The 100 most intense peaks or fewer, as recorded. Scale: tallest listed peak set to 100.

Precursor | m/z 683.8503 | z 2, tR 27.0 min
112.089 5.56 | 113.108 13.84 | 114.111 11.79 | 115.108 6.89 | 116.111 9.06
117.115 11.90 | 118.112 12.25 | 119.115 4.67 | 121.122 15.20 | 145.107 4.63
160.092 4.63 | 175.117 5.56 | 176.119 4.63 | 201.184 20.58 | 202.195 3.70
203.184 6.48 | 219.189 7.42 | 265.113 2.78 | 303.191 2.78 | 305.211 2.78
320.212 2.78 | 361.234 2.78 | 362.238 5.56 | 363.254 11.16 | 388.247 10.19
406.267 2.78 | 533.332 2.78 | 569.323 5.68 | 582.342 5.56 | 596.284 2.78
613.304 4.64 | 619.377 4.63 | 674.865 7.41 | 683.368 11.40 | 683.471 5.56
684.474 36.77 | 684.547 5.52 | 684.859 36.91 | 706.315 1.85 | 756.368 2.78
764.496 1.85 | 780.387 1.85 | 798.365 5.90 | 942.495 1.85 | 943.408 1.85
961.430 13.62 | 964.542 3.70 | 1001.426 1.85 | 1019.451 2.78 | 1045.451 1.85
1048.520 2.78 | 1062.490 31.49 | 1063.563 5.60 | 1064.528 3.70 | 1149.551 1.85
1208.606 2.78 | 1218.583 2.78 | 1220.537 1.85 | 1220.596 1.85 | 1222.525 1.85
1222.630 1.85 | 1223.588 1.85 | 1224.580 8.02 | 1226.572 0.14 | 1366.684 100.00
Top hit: (+304.21)-TYGQSTYSR
Est. probability: 90%
Could also be: none in contention
Modifications: an iTRAQ 8-plex tag on the N-terminus | Calculated monoisotopic mass: 1365.6831 Da | Cleavages seen: 5 of 8 | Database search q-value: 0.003 | Source protein: 26S proteasome regulatory subunit 7 (PSMC2, P35998) | Residues: 35-43 | Observed mass: 1365.686 Da | Order not fixed by the main ion series: G3-Q4, S5-T6, Y7-S8
Assigned peaks: reporter ion = 113.108, reporter ion = 114.111, reporter ion = 115.108, reporter ion = 116.111, reporter ion = 117.115, reporter ion = 118.112, reporter ion = 119.115, reporter ion = 121.122, y1 = 175.117, tag ion = 305.211, b1 = 406.267, b2 = 569.323, y5 = 613.304, y7 = 798.365, b6 = 942.495, y8-H2O = 943.408, y8 = 961.430, parent = 1366.684

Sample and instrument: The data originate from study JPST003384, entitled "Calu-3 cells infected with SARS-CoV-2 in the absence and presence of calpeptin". The sample comes from Homo sapiens. The digestion used trypsin. Instrument for these spectra: TripleTOF 5600.